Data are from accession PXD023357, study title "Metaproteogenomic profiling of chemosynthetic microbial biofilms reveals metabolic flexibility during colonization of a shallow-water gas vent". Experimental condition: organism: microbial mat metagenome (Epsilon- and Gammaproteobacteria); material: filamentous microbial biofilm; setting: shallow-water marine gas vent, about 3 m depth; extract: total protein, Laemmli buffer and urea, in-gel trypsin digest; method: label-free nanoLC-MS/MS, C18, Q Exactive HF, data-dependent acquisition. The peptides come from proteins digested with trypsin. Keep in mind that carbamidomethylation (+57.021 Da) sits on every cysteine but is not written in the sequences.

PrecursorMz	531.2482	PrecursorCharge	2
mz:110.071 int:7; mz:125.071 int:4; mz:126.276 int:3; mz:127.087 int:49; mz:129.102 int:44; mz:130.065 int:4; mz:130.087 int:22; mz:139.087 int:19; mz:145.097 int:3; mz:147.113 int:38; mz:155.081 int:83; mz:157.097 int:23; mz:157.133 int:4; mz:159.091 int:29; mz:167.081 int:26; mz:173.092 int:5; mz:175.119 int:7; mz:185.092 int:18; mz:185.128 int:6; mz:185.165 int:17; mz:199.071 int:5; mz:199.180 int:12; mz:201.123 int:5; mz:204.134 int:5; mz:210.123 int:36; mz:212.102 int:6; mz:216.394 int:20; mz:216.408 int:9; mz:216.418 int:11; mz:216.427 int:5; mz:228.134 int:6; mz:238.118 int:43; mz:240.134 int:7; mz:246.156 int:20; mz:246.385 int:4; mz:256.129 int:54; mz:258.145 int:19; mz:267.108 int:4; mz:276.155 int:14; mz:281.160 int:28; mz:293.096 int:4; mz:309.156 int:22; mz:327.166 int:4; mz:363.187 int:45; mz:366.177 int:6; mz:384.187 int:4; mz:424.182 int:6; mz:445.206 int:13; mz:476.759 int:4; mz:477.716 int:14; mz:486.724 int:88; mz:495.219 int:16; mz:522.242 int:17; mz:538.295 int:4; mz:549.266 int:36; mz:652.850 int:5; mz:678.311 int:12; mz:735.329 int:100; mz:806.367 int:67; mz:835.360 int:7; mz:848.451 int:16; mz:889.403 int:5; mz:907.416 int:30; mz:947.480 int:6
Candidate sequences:
  (+26.02)-AGTAGEWSEK	0.85
Theoretical neutral mass: 1060.4825 Da
Backbone bonds with an ion: 8 of 9
Marked peaks:
735.329: y6
155.081: b2
806.367: y7
256.129: b3
127.087: a2
363.187: y3
129.102: y1-H2O
238.118: b3-H2O
147.113: y1
549.266: y4
907.416: y8
159.091: imm. W
130.087: y1-NH3
309.156: b4-H2O
258.145: y2-H2O
522.242: precursor-H2O²⁺
495.219: b6-H2O
276.155: y2
445.206: y8-H2O²⁺
678.311: y5
366.177: b5-H2O
228.134: a3
173.092: int TA
889.403: y8-H2O
384.187: b5
327.166: b4
145.097: int TA-CO